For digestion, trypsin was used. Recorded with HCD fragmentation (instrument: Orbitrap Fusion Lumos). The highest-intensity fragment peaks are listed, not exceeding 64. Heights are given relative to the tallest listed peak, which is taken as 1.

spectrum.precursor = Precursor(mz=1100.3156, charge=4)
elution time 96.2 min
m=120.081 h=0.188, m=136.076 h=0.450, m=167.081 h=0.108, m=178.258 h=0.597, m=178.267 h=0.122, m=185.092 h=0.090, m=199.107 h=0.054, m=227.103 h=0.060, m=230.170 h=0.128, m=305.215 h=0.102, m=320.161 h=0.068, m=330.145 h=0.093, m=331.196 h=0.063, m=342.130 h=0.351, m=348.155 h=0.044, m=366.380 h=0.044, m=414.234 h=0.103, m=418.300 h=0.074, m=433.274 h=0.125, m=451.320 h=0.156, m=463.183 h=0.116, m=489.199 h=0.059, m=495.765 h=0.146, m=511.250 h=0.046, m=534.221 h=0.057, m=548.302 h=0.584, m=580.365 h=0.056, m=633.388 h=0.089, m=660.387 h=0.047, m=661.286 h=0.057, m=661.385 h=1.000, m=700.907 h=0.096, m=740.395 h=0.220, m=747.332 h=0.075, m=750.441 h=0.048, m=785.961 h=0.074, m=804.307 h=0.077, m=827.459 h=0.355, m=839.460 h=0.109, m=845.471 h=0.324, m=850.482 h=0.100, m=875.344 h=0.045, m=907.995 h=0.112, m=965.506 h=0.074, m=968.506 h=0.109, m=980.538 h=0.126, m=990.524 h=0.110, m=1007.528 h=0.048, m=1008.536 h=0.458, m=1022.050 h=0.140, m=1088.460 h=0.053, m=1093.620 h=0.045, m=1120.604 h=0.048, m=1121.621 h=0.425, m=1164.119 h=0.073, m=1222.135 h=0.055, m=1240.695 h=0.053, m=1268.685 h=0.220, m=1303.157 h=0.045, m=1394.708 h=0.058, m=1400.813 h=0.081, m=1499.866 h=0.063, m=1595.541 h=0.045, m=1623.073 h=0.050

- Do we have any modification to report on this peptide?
  Yes, it bears a TMTpro tag on the N-terminus, a TMTpro tag on K25, carbamidomethylation on C28 and a TMTpro tag on K30.

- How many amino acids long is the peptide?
  A total of 30 residues.

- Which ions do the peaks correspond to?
  451.320 = y1 | 580.365 = y2 | 740.395 = y3 | 839.460 = y4 | 968.506 = y5 | 1400.813 = y6 | 700.907 = y6^2+ | 1499.866 = y7 | 750.441 = y7^2+ | 785.961 = y8^2+ | 850.482 = y9^2+ | 907.995 = y10^2+ | 965.506 = y11^2+ | 1022.050 = y12^2+ | 1164.119 = y15^2+ | 1303.157 = y17^2+ | 433.274 = b1 | 548.302 = b2 | 661.385 = b3 | 845.471 = b5 | 1008.536 = b6 | 1121.621 = b7 | 1268.685 = b8 | 827.459 = b5-H2O | 990.524 = b6-H2O | 633.388 = a3 | 980.538 = a6 | 1093.620 = a7 | 1240.695 = a8 | 167.081 = int PS-H2O | 185.092 = int PS | 199.107 = int PE-CO | 227.103 = int PE | 330.145 = int PSY-H2O | 342.130 = int PED | 348.155 = int PSY | 463.183 = int DPSY | 489.199 = int FPED | 534.221 = int PSYDA | 120.081 = immonium F | 136.076 = immonium Y | 305.215 = cleaved tag

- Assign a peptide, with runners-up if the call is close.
  [TMTpro]-QDLPSYLFPEDPSYDANVIDDEAVK[TMTpro]EVC[Carbamidomethyl]EK[TMTpro]
Confidence: 0.99